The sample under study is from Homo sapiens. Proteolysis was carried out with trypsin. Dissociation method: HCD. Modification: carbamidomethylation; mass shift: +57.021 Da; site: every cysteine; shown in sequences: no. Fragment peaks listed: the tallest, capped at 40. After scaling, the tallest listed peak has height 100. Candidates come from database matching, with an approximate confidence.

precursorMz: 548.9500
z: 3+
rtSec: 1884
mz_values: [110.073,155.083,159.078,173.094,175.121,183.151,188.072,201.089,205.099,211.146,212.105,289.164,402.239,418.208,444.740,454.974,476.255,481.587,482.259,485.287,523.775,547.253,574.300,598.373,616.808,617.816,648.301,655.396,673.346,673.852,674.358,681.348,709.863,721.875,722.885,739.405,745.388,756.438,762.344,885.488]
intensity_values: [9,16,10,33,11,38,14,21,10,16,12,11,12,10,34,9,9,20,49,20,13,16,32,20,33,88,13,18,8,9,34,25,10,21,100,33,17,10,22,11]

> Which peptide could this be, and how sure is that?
{"AEPLSTASQESVNRR": 0.99}

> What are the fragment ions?
159.078: internal AS
173.094: a2
175.121: y1
183.151: internal PL-CO
201.089: b2
211.146: internal PL
444.740: y7²⁺
482.259: y13³⁺
523.775: y9²⁺
574.300: y10²⁺
617.816: y11²⁺
674.358: y12²⁺
722.885: y13²⁺